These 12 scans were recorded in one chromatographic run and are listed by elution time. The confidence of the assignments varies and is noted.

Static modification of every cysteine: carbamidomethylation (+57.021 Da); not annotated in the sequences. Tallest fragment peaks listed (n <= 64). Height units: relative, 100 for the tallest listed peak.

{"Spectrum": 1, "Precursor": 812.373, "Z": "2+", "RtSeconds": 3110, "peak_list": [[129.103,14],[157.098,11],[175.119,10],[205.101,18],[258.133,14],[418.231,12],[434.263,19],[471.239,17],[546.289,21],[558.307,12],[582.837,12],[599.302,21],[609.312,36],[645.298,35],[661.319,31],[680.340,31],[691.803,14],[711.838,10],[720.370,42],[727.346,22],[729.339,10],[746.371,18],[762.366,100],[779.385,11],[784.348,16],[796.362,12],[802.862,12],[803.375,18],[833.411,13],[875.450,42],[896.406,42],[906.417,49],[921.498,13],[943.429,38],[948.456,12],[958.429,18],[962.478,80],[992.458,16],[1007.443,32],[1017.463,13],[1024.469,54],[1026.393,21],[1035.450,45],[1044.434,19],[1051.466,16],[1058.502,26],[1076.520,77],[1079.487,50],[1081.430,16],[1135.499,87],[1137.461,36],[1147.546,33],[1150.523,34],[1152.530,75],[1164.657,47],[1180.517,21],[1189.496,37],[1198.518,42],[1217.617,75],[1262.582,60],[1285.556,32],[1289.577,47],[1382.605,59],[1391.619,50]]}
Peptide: none found

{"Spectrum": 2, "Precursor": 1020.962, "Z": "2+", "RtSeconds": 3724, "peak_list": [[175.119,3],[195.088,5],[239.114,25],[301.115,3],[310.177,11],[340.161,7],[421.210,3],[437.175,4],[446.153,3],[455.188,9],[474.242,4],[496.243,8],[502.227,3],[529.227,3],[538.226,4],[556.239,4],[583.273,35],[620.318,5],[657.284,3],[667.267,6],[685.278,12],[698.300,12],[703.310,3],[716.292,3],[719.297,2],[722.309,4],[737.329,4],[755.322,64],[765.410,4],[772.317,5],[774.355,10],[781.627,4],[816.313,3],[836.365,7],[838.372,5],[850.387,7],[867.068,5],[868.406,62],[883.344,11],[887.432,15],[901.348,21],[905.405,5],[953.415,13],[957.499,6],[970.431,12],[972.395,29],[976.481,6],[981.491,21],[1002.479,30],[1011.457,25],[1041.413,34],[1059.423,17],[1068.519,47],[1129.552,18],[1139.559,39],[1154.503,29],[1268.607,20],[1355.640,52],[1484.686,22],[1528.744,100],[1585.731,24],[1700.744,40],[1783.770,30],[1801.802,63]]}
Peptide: unknown

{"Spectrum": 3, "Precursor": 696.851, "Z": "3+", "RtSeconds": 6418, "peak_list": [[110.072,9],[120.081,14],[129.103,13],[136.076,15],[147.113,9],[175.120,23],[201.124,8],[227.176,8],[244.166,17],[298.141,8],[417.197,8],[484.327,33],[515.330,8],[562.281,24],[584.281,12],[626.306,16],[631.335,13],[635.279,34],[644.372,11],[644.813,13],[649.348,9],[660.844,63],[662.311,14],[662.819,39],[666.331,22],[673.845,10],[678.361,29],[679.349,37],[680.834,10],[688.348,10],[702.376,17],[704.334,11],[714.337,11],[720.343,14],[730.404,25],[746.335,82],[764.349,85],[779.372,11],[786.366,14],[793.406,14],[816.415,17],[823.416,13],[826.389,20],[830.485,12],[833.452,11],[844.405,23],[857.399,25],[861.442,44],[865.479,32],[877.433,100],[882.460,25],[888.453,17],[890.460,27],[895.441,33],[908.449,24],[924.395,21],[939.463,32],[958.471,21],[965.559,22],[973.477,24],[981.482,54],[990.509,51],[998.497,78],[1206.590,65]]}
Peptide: none found

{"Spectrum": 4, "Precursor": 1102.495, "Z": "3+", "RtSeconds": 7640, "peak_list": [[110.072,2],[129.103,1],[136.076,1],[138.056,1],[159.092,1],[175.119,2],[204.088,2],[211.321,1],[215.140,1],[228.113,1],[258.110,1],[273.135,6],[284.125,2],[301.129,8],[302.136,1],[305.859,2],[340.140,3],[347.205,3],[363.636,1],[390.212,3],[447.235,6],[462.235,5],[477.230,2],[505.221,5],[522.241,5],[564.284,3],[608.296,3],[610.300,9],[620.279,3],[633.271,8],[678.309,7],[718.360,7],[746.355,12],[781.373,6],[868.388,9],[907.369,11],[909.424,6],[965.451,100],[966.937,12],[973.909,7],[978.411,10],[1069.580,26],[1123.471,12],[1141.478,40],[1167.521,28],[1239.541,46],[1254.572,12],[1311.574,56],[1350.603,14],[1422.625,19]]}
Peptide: unassigned
Seems to contain ions of: HYGFQLYQSDPSGNYGGWK, charge 2, m/z 1102.49; its peaks: b2 301.129, y3 390.212, y4 447.235, b4 505.221, y5 610.300, b7 909.424, y9 965.451, b10 1239.541

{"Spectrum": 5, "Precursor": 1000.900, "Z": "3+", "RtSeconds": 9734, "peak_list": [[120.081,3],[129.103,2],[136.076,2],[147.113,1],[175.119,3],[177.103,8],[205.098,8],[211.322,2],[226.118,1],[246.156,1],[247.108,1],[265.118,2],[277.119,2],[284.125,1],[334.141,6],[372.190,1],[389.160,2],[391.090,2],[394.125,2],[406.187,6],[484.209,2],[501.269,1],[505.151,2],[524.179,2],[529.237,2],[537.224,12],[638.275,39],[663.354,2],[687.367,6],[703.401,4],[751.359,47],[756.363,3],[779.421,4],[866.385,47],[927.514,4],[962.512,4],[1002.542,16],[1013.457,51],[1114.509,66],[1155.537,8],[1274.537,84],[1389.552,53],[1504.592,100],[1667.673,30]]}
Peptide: no peptide assigned
Seems to contain ions of: GFEYNDCTFDITMCAR, charge 2, m/z 1000.41; its peaks: y1 175.119, b2 205.098, y2 246.156, b3 334.141, y3 406.187, y4 537.224, y5 638.275, y6 751.359, y7 866.385, y8 1013.457, y9 1114.509, y10 1274.537, y11 1389.552

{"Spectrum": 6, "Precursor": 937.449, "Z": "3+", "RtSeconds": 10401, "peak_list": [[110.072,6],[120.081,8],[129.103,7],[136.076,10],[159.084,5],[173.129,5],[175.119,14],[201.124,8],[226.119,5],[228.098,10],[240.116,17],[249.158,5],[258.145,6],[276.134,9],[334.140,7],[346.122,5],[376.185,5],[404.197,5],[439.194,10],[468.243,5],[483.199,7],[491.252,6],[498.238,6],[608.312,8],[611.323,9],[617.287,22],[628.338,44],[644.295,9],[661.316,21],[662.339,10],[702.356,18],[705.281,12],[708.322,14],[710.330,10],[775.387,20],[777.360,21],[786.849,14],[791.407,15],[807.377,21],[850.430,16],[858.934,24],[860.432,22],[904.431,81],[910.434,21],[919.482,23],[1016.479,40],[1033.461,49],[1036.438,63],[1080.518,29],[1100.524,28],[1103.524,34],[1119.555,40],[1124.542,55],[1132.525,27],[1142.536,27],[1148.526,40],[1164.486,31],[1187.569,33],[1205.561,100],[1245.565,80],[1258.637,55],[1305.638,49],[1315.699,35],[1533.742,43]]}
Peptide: no reliable match

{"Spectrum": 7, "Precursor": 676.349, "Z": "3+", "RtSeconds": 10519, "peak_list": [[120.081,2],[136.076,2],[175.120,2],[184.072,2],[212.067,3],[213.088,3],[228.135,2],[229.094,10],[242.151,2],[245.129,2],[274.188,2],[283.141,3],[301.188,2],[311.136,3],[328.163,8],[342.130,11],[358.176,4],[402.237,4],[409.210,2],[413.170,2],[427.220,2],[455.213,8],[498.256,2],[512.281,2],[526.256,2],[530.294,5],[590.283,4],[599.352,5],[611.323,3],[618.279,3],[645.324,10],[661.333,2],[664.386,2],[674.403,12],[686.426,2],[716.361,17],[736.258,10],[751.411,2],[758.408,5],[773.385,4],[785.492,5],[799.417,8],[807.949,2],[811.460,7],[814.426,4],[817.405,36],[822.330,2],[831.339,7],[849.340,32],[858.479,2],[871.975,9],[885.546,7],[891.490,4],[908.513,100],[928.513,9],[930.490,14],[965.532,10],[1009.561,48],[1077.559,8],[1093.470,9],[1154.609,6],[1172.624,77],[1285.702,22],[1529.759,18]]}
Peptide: no confident match

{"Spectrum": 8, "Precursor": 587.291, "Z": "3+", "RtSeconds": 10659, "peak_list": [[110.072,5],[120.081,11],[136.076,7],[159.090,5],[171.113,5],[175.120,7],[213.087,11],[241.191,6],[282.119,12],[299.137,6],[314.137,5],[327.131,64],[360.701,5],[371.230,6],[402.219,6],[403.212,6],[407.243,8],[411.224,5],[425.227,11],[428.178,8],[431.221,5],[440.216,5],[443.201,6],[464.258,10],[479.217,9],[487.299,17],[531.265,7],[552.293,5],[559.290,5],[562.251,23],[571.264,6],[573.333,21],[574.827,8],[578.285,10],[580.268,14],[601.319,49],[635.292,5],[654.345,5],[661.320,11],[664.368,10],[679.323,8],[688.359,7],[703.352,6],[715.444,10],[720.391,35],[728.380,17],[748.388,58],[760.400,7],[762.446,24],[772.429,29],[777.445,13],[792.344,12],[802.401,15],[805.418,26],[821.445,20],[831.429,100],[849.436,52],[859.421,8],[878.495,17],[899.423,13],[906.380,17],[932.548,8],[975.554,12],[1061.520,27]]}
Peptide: none found

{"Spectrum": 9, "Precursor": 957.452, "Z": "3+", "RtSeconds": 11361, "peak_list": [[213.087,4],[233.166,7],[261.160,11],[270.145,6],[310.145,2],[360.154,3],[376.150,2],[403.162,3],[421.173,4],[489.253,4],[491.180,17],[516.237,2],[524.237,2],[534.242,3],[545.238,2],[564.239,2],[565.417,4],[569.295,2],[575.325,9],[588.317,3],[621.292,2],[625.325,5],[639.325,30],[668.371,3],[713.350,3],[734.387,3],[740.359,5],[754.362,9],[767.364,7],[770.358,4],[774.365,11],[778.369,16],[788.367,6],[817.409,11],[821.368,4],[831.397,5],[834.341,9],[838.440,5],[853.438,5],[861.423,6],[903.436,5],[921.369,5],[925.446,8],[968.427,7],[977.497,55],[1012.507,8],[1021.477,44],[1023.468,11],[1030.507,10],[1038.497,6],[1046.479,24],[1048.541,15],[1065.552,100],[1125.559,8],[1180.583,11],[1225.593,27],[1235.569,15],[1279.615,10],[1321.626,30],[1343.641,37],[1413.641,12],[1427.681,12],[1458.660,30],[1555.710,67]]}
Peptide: no peptide assigned

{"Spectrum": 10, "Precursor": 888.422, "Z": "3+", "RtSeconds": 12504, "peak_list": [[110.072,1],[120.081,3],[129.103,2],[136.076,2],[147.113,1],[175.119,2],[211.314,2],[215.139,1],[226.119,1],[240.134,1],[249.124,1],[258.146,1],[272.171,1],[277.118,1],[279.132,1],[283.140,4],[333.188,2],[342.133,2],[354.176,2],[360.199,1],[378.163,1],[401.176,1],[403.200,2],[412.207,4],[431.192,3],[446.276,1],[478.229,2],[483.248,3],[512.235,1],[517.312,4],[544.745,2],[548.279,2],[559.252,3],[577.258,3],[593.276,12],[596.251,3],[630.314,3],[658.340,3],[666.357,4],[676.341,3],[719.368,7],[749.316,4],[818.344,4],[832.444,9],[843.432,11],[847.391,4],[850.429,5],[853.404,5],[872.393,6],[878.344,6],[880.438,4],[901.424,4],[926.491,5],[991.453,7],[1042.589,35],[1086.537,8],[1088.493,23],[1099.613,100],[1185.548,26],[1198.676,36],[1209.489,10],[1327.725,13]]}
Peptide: none found

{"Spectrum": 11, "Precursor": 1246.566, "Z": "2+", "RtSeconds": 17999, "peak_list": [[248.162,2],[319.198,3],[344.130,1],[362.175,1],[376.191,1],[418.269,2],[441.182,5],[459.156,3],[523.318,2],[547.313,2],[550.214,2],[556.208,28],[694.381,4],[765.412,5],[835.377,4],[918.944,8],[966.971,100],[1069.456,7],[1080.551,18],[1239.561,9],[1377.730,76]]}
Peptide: unassigned

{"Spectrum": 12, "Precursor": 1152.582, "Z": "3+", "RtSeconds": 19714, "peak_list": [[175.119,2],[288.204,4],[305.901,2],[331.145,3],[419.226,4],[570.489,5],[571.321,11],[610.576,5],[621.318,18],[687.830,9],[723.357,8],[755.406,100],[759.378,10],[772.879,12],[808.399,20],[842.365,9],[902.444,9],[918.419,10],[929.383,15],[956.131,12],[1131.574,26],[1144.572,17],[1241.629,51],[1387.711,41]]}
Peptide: VTAVCTM[+15.9949]GRDPVAVAAVELLEQNLM[+15.9949]PSPGELR (prob. 0.90)
Matched peaks:
mz,ion
755.406,y7
808.399,b16 2+
772.879,b15 2+
571.321,y5
687.830,b13 2+
902.444,y8
288.204,y2
331.145,int(AVC)
175.119,y1

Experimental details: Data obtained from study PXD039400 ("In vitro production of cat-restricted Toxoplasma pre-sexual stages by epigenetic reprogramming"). The study's record names Homo sapiens and Toxoplasma gondii RH. The sample: strain: RH AP2XII-1 mAID / AP2XI-2 mAID; material: infected human foreskin fibroblast cells; genotype: AP2XII-1 and AP2XI-2 conditional double knockdown (auxin-inducible degron); treatment: indole-3-acetic acid (AP2 depletion); time: 48 h; medium: DMEM with 10% fetal bovine serum. The digest was prepared with trypsin. Measured on Q Exactive HF.